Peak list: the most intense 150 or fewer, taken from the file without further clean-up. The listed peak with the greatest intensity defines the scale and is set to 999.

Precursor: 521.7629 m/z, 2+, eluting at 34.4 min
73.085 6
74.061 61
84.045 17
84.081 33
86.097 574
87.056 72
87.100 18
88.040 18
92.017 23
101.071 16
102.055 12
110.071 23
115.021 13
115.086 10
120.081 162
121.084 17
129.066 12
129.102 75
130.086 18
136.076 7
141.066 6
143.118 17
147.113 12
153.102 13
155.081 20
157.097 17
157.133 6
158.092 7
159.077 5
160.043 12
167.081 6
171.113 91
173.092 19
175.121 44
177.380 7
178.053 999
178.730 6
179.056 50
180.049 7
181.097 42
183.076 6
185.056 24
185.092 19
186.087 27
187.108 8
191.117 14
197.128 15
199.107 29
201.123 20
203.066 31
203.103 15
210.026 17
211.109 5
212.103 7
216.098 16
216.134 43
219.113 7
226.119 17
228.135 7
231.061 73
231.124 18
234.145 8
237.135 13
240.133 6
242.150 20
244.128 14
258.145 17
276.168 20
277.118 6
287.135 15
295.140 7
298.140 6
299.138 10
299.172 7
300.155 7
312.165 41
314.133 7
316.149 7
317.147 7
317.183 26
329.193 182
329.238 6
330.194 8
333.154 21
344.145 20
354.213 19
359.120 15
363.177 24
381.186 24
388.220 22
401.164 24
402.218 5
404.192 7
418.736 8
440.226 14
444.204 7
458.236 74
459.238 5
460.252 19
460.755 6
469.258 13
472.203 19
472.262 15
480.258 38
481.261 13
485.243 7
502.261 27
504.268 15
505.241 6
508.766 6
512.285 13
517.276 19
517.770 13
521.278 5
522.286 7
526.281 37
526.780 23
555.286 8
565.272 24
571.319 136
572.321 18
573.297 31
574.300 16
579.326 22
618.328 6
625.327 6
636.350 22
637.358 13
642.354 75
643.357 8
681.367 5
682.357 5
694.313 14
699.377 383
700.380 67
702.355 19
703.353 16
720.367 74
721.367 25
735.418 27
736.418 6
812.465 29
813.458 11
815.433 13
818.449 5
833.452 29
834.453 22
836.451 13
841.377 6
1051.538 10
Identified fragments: [(175.121, "y1"), (329.193, "y3"), (458.236, "y4"), (571.319, "y5"), (642.354, "y6"), (699.377, "y7"), (812.465, "y8"), (231.061, "b2"), (344.145, "b3"), (401.164, "b4"), (472.203, "b5"), (158.092, "y1-NH3"), (312.165, "y3-NH3"), (440.226, "y4-H2O"), (625.327, "y6-NH3"), (681.367, "y7-H2O"), (682.357, "y7-NH3"), (88.040, "a1"), (203.066, "a2"), (316.149, "a3"), (242.150, "internal-IGA"), (84.045, "E-H2O immonium"), (86.097, "L/I immonium"), (102.055, "E immonium"), (87.100, "L/I immonium 13C"), (330.194, "y3 13C"), (459.238, "y4 13C"), (572.321, "y5 13C"), (643.357, "y6 13C"), (700.380, "y7 13C")]
Peptide call: DDIGALEPGR - very high, 99%
Mass error: +2.1 ppm | Cleavages seen: 7 of 9 | Source protein: N-ethylammeline chlorohydrolase (RAM_47565, A0A9R0P7W5) | Position in protein: 351-360 | Protein's organism: Amycolatopsis mediterranei | Measured neutral mass: 1041.511 Da

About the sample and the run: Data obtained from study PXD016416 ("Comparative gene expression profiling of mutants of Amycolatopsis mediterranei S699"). Derived from Amycolatopsis mediterranei S699. Experimental condition: material: cells. The peptides result from digestion with trypsin. MS instrument: Q Exactive.